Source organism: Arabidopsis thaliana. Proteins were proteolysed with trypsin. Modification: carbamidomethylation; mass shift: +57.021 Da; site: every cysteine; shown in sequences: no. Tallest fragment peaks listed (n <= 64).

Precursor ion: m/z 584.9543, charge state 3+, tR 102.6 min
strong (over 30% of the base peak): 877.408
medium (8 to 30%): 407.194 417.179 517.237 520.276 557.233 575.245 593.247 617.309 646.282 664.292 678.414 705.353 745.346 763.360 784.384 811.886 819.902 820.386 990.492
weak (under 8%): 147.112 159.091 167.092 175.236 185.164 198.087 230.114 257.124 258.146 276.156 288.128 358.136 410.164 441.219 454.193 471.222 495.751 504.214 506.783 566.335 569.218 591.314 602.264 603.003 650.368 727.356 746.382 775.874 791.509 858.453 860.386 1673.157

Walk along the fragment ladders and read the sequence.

The precursor at m/z 584.9543, charge 3+, has a neutral mass of 1751.841 Da.

For the y series, read from the C-terminus and start from water plus a proton (19.018):
y1 147.112: +128.094 = K
y2 276.156: +129.044 = E
y3 407.194: +131.038 = M
y4 520.276: +113.082 = L/I
y5 591.314: +71.038 = A
y6 705.353: +114.039 = N
y7 820.386: +115.033 = D
y8 877.408: +57.022 = G
y9 990.492: +113.084 = L/I
What remains between the final y ion and the whole peptide (MH+)? 762.36 = a gap (residues unknown)

b series (read from the N-terminus; start 1.007, a proton):
b 593.247: +592.240 = a gap (residues unknown)
b 664.292: +71.045 = A
b 763.360: +99.068 = V

So far the sequence reads [592.240]AVLGDNALMEK, with masses in place of the unread parts. Leu and Ile weigh the same, so both are written L.

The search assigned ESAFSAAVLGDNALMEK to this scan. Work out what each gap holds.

592.240 Da is ESAFSA, whose residues add up to 592.249.
The peptide's calculated mass is 1751.840 Da.

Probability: 99%
Matched peaks:
147.112: y1
230.114: SAA internal
258.146: y2-H2O
276.156: y2
358.136: GDNA internal
407.194: y3
417.179: b4-H2O
495.751: y9++
504.214: b5-H2O
520.276: y4
575.245: b6-H2O
591.314: y5
593.247: b6
646.282: b7-H2O
664.292: b7
705.353: y6
745.346: b8-H2O
763.360: b8
820.386: y7
860.386: y8-NH3
877.408: y8
990.492: y9